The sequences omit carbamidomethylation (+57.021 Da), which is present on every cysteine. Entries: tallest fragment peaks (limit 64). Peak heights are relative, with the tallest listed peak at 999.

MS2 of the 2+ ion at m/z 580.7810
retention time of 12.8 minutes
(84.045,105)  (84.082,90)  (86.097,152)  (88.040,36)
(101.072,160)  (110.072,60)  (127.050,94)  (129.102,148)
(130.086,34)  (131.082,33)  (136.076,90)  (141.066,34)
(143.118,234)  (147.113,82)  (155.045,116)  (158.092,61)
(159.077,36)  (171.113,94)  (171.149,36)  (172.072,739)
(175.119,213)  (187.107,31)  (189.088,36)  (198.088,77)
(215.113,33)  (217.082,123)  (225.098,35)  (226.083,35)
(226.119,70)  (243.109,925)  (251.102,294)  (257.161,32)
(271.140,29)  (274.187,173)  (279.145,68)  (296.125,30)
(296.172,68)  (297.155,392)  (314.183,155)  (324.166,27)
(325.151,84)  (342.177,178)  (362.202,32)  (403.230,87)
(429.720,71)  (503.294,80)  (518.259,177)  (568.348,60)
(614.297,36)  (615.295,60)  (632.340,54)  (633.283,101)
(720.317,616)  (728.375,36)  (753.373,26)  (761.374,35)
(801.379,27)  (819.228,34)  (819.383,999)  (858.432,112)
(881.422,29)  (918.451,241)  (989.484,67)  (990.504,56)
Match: GNAVVSDDEVR, 99%
Formula: C46H77N15O20
Calculated monoisotopic mass: 1159.5469 Da
Precursor mass error: +0.4 ppm
Matched intensity: 66%
Backbone bonds with an ion: 9 of 10
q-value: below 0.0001
Protein: Periplasmic chaperone PpiD (MXAN_2644, Q1D910)
Protein positions: 174-184
Neutral mass: 1159.547 Da
Order not fixed by the main ion series: G1-N2
Assigned peaks: 84.045 immonium E-H2O; 88.040 immonium D; 143.118 internal AV-CO; 155.045 b2-NH3; 158.092 y1-NH3; 171.113 internal AV; 172.072 b2; 175.119 y1; 187.107 internal VS; 215.113 a3; 225.098 b3-H2O; 226.083 b3-NH3; 243.109 b3; 257.161 y2-NH3; 274.187 y2; 314.183 a4; 324.166 b4-H2O; 325.151 b4-NH3; 342.177 b4; 403.230 y3; 518.259 y4; 633.283 y5; 720.317 y6; 801.379 y7-H2O; 819.383 y7; 918.451 y8; 989.484 y9

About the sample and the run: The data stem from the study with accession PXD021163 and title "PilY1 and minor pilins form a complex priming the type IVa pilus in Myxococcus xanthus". The material is from Myxococcus xanthus DK 1622. The sample: strain: DK1622 derivative. Protease for the digest: trypsin. Spectra from Q Exactive.